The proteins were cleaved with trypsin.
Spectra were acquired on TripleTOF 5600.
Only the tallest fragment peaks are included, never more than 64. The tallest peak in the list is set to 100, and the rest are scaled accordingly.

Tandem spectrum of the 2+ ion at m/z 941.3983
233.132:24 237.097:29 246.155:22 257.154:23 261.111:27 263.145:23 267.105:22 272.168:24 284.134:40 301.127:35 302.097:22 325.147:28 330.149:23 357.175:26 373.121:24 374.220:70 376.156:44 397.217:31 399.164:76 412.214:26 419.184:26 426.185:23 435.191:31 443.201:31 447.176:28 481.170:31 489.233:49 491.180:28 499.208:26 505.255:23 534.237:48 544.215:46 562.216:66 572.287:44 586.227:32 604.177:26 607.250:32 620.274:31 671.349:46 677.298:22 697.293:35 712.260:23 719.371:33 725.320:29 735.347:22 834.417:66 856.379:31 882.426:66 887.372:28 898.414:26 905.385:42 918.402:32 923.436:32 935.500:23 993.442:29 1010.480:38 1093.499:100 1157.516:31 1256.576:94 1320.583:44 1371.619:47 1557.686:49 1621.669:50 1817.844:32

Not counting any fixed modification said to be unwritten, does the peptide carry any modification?
Yes. Modification list: oxidation on M7.

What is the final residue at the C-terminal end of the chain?
R, that is, arginine.

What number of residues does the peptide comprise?
15 residues.

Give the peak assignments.
m/z 246.155: y2 +AR
m/z 374.220: y3 +Q
m/z 489.233: y4 +D
m/z 620.274: y5 +M
m/z 882.426: y7 +YV
m/z 1010.480: y8 +Q
m/z 1157.516: y9 +M(+15.99)
m/z 1320.583: y10 +Y
m/z 1621.669: y13 +DAD
m/z 376.156: b3 +YPD
m/z 562.216: b5 +AD
m/z 993.442: y8-NH3
m/z 1256.576: y10-CH4SO
m/z 544.215: b5-H2O
m/z 233.132: a2

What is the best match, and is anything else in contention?
YPDADYM(+15.99)QYVMDQAR
Chance of being right: 0.90
Lower-ranked matches: YPDADYMQYVM(+15.99)DQAR (prob. 0.05)
These differ only in where the modification sits.

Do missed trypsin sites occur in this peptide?
No, none.

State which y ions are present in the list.
y2, y3, y4, y5, y7, y8, y9, y10 and y13.

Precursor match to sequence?
Theoretical m/z = 941.3927, thus error = +5.9 ppm.